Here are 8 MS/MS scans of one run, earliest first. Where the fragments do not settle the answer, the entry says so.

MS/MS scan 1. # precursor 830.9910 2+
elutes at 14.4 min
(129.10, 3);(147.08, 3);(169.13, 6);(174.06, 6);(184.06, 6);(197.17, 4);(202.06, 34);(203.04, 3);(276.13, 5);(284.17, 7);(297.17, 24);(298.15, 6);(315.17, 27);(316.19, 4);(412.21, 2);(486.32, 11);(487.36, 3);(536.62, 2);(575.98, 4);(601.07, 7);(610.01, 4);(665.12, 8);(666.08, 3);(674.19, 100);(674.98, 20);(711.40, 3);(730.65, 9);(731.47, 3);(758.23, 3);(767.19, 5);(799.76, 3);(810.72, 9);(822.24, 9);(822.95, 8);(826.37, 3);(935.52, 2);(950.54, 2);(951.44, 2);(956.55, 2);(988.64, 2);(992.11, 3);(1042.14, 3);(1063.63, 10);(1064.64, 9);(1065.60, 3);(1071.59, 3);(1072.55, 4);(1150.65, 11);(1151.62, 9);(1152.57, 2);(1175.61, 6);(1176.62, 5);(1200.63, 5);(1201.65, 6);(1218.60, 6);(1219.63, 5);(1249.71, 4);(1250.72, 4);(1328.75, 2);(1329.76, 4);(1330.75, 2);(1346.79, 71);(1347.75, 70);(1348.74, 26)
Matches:
- NSIPVSPVRPKPIEK (99%)
Modifications: none | Mass error: +0.2 ppm
Explained peaks: 147.08 = y1, 276.13 = y2, 486.32 = y4, 711.40 = y6, 1063.63 = y9, 1150.65 = y10, 575.98 = y10 2+, 1249.71 = y11, 1346.79 = y12, 674.19 = y12 2+, 730.65 = y13 2+, 202.06 = b2, 315.17 = b3, 412.21 = b4, 950.54 = b9, 1175.61 = b11, 129.10 = y1-H2O, 1328.75 = y12-H2O, 1329.76 = y12-NH3, 184.06 = b2-H2O, 297.17 = b3-H2O, 174.06 = a2, 822.24 = parent-H2O 2+, 822.95 = parent-NH3 2+, 487.36 = y4 isotope, 951.44 = b9 isotope, 1151.62 = y10 isotope, 1176.62 = b11 isotope, 1330.75 = y12-NH3 isotope, 1347.75 = y12 isotope

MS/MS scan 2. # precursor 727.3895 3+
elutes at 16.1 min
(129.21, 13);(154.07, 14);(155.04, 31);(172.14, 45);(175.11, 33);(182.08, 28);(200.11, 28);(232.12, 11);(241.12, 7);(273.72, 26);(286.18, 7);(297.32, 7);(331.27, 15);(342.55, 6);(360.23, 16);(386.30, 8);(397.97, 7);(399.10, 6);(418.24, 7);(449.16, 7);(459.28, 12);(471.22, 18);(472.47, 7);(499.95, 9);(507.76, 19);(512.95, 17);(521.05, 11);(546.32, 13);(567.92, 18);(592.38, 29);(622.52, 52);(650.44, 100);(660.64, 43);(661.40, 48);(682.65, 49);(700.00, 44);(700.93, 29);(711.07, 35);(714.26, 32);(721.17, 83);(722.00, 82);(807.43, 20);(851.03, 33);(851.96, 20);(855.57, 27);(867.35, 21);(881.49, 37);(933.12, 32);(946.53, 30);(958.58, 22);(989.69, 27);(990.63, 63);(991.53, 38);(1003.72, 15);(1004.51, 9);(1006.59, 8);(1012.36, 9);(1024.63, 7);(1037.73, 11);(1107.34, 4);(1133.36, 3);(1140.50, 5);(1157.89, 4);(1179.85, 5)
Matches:
- GRLAERAASQGSDSPLLPAQR (90%)
Modifications: none | Mass error: +0.4 ppm
Explained peaks: 175.11 = y1, 471.22 = y4, 881.49 = y8, 1140.50 = y11, 714.26 = y14 2+, 200.11 = b4 2+, 342.55 = b6 2+, 521.05 = b10 2+, 650.44 = b13 2+, 855.57 = b17 2+, 1003.72 = b20 2+, 286.18 = y2-NH3, 807.43 = b8-H2O

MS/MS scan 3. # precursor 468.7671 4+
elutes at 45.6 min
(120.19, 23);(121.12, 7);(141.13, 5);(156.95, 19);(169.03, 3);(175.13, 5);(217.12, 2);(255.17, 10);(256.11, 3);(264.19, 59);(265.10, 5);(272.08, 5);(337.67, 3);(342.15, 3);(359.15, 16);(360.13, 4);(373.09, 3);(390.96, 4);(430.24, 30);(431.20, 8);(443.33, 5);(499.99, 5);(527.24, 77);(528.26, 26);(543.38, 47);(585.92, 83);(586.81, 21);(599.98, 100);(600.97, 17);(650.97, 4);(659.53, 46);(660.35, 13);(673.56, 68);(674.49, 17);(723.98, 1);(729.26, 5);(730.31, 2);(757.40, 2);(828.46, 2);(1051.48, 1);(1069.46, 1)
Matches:
- RGVLTSDRLSLFPASPR (99%)
Modifications: none | Mass error: +0.8 ppm
Explained peaks: 175.13 = y1, 272.08 = y2, 359.15 = y3, 430.24 = y4, 337.67 = y6 2+, 729.26 = b7, 499.99 = b9 2+, 543.38 = b10 2+, 599.98 = b11 2+, 342.15 = y3-NH3, 156.95 = b3 2+ or y1-H2O, 264.19 = b5 2+ or y5 2+, 527.24 = y5 or b5, 673.56 = y12 2+ or b12 2+, 120.19 = Imm-F, 360.13 = y3 isotope, 431.20 = y4 isotope, 730.31 = b7 isotope

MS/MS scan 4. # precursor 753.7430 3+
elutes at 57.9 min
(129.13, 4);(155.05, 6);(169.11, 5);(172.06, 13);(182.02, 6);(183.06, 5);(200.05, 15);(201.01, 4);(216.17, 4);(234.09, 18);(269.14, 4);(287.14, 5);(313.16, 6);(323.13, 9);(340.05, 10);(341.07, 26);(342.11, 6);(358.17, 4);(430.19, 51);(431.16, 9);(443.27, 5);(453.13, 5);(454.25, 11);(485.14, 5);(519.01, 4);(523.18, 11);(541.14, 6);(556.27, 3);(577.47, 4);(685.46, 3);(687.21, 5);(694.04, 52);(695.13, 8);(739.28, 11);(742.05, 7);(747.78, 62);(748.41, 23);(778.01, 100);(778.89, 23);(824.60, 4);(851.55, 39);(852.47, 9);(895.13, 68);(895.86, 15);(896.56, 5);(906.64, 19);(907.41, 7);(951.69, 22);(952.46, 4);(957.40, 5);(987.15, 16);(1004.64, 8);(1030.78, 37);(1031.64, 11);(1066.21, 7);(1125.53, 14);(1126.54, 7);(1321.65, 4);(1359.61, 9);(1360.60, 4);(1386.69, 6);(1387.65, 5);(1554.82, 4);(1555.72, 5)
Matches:
- QASALSFPAPPSRPLPPDPVSK (99%)
Modifications: none | Mass error: +0.6 ppm
Explained peaks: 234.09 = y2, 430.19 = y4, 739.28 = y7, 852.47 = y8, 1386.69 = y13, 694.04 = y13 2+, 1554.82 = y15, 778.01 = y15 2+, 851.55 = y16 2+, 895.13 = y17 2+, 951.69 = y18 2+, 987.15 = y19 2+, 1030.78 = y20 2+, 1066.21 = y21 2+, 200.05 = b2, 287.14 = b3, 358.17 = b4, 129.13 = y1-H2O, 182.02 = b2-H2O, 269.14 = b3-H2O, 340.05 = b4-H2O, 341.07 = b4-NH3, 453.13 = b5-H2O, 454.25 = b5-NH3, 541.14 = b6-NH3, 906.64 = b18-H2O 2+, 1004.64 = b20-H2O 2+, 172.06 = a2, 443.27 = a5, 747.78 = parent-H2O 3+, 431.16 = y4 isotope, 1387.65 = y13 isotope, 1555.72 = y15 isotope

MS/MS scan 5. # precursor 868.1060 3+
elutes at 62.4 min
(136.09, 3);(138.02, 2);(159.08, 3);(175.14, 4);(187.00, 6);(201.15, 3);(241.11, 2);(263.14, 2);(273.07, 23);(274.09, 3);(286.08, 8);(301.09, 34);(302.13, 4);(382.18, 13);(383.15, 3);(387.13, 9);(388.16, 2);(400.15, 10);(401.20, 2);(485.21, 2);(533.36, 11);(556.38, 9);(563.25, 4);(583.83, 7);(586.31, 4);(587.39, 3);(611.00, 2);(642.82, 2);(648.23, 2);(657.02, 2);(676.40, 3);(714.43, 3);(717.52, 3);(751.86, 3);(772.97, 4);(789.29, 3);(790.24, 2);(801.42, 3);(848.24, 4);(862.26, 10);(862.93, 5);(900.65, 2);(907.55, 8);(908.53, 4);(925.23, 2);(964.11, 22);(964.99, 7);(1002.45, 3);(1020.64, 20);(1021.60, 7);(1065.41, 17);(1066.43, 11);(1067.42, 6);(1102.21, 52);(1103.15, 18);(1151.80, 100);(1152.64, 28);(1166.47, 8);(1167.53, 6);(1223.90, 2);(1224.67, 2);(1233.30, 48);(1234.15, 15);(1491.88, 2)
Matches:
- HYVYIINVTWSDSTSQTIYRR (99%)
Modifications: none | Mass error: -0.5 ppm
Explained peaks: 175.14 = y1, 556.38 = y9 2+, 907.55 = y15 2+, 964.11 = y16 2+, 1020.64 = y17 2+, 1102.21 = y18 2+, 1151.80 = y19 2+, 1233.30 = y20 2+, 301.09 = b2, 400.15 = b3, 563.25 = b4, 676.40 = b5, 789.29 = b6, 1002.45 = b8, 1491.88 = b12, 382.18 = b3-H2O, 273.07 = a2, 862.26 = parent-H2O 3+, 136.09 = Imm-Y, 159.08 = Imm-W, 383.15 = b3-H2O isotope, 401.20 = b3 isotope

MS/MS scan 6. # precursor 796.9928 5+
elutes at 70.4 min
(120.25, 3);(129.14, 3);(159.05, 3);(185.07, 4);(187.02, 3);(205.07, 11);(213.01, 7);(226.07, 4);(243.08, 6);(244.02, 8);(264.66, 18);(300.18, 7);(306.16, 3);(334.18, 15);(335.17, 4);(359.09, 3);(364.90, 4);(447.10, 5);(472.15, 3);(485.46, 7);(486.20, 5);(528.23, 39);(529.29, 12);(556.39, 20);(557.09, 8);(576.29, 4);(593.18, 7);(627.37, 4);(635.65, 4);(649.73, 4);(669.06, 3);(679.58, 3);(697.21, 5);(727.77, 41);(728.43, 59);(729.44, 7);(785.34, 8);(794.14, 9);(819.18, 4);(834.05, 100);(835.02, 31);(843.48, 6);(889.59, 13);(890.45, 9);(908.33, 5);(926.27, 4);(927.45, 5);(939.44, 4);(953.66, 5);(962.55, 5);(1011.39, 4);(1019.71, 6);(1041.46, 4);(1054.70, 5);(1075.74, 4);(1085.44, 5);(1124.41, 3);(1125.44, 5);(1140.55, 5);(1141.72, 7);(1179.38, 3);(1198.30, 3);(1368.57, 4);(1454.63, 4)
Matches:
- FGELEGWAPSHYLVLDENEQPDPSGKELDTVPAKGR (99%)
Modifications: none | Mass error: +1.2 ppm
Explained peaks: 528.23 = y5, 264.66 = y5 2+, 627.37 = y6, 728.43 = y7, 364.90 = y7 2+, 843.48 = y8, 727.77 = y14 2+, 834.05 = y16 2+, 962.55 = y18 2+, 1019.71 = y19 2+, 1141.72 = y21 2+, 205.07 = b2, 334.18 = b3, 447.10 = b4, 576.29 = b5, 794.14 = b14 2+, 187.02 = b2-H2O, 306.16 = a3, 159.05 = Imm-W, 529.29 = y5 isotope, 729.44 = y7 isotope

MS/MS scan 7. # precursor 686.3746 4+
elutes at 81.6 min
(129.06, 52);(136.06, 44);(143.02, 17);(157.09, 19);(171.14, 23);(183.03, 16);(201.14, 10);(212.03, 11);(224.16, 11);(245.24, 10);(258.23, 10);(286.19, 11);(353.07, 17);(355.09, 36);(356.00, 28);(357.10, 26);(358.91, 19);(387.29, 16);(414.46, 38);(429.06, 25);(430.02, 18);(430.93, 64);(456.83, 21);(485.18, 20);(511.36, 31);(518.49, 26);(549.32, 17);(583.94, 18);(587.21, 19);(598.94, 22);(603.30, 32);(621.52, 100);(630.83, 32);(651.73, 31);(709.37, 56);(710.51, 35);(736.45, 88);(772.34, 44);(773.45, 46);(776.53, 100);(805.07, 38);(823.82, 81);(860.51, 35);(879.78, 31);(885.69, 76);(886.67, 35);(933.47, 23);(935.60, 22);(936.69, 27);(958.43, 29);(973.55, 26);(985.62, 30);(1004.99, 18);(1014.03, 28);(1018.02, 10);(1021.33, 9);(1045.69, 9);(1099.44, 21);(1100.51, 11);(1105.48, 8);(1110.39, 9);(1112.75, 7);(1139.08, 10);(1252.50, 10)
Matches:
- SRVDLSNVLDLHAFDSLSGISLQKK (99%)
Modifications: none | Mass error: -0.7 ppm
Explained peaks: 603.30 = y5, 358.91 = y6 2+, 773.45 = y7, 860.51 = y8, 430.93 = y8 2+, 973.55 = y9, 511.36 = y14 3+, 879.78 = y16 2+, 587.21 = y16 3+, 936.69 = y17 2+, 286.19 = b5 2+, 772.34 = b7, 1099.44 = b10, 885.69 = b16 2+, 985.62 = b18 2+, 1014.03 = b19 2+, 823.82 = b23 3+, 129.06 = y1-H2O, 258.23 = y2-NH3, 1004.99 = b19-H2O 2+, 1100.51 = b10 isotope

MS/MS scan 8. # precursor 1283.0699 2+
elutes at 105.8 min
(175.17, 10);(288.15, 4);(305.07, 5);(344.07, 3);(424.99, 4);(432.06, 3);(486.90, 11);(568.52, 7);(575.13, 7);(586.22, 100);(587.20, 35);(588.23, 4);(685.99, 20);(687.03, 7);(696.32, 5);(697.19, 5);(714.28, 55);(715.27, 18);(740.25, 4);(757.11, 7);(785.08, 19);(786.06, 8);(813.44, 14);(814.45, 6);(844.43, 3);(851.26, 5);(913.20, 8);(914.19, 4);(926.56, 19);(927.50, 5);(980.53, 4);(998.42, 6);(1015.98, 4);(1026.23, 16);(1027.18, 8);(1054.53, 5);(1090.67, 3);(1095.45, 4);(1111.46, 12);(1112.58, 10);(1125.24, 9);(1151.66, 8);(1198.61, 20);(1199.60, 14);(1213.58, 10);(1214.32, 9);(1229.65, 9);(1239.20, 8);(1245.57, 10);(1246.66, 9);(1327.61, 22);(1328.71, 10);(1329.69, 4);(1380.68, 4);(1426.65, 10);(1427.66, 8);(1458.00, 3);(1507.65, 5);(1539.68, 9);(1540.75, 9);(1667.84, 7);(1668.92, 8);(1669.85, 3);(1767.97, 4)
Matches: no peptide assigned

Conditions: The material is from Homo sapiens. Sample conditions: strain: MDA-MB-231; material: cell lysate; treatment: plated on fibrillar type I collagen; time: 90 min on collagen; extract: anti-GFP immunoprecipitation (GFP-Trap), on-bead digest. enzyme=trypsin. Peptides were fragmented with HCD and the spectra were recorded on Orbitrap Fusion. Low-resolution MS/MS; allow 0.5 m/z on fragment masses.